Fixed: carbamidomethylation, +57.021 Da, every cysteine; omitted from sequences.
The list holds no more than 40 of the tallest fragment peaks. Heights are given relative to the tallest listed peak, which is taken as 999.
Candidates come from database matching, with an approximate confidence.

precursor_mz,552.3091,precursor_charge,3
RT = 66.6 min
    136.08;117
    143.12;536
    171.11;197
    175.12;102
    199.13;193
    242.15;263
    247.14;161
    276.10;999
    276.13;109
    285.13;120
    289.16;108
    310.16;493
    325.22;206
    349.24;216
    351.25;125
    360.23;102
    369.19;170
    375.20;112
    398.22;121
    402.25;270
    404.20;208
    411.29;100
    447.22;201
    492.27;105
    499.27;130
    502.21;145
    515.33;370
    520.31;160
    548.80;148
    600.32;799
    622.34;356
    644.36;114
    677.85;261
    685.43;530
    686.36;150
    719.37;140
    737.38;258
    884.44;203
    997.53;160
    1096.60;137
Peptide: GLIQFVLFHPVKPC
Confidence: 99%
Modified residues: only the fixed ones
Monoisotopic mass: 1653.9065 Da
Explained intensity: 63%
Cleavages seen: 10 of 13
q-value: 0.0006
Source protein: Ribosome biogenesis protein BOP1 homolog (CG5033, Q7K0Y1)
Position in protein: 618-631
Taxon: Drosophila melanogaster
Neutral mass: 1653.905 Da
Cleavage: one end was not made by the enzyme
Peak annotations: 276.10 y2, 404.20 y3, 600.32 y5, 737.38 y6, 369.19 y6++, 884.44 y7, 997.53 y8, 499.27 y8++, 1096.60 y9, 548.80 y9++, 622.34 y10++, 686.36 y11++, 171.11 b2, 677.85 y11-NH3++, 143.12 a2, 242.15 IQ internal, 247.14 FV internal, 276.13 QF internal, 285.13 FH internal, 325.22 PVK internal, 360.23 FVL internal, 375.20 QFV internal, 398.22 LFH internal

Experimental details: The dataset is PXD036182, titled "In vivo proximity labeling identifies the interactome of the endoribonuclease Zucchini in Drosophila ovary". Organism: Drosophila melanogaster. Sample conditions: material: ovary; genotype: transgenic Zucchini-TurboID; treatment: bait: Zucchini-TurboID; extract: streptavidin-enriched biotinylated peptides. Protein digestion was performed with trypsin. Mass spectrometer: Orbitrap Eclipse. Fragmentation method: HCD.